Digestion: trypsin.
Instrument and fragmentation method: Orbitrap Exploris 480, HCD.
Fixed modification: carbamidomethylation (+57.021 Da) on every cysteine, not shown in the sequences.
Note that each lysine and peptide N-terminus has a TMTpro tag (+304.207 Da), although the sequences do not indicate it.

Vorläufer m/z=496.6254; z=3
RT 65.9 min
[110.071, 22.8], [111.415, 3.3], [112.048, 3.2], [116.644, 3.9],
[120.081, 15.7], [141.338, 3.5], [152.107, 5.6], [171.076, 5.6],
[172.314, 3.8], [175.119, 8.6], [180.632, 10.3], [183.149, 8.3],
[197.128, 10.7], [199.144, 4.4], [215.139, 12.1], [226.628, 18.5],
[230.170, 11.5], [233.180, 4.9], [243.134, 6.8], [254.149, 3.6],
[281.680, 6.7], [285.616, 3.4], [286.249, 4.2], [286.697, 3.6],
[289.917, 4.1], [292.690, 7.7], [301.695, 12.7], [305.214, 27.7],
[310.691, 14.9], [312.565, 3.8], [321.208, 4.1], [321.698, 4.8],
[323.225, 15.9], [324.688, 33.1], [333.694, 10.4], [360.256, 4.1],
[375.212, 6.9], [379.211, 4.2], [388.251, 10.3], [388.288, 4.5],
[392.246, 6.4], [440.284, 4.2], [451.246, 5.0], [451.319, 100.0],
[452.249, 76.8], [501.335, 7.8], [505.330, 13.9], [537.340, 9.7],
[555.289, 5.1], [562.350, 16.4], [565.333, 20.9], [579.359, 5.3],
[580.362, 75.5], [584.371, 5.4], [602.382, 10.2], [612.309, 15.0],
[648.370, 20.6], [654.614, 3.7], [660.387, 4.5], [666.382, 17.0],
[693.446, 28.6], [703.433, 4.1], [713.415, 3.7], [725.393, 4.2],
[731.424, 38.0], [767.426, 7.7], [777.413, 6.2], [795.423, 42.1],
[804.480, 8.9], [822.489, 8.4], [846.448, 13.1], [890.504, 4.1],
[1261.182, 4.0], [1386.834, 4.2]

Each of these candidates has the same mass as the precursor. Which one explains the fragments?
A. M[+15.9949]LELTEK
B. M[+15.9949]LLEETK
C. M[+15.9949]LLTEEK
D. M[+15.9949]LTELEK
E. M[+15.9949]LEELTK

D; M[+15.9949]LTELEK. For the b and y ions, the match counts are 4 for A, 3 for B, 4 for C, 8 for D and 3 for E.

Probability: 99%
Peak assignments: 451.319: y1, 580.362: y2, 693.446: y3, 822.489: y4, 452.249: b1, 565.333: b2, 666.382: b3, 795.423: b4, 562.350: y2-18, 281.680: y2-18(2+), 804.480: y4-18, 501.335: b2-64, 602.382: b3-64, 648.370: b3-18, 731.424: b4-64, 777.413: b4-18, 890.504: b5-18, 537.340: a2, 767.426: a4, 197.128: internal-LT-18, 215.139: internal-LT, 243.134: internal-EL, 305.214: whole tag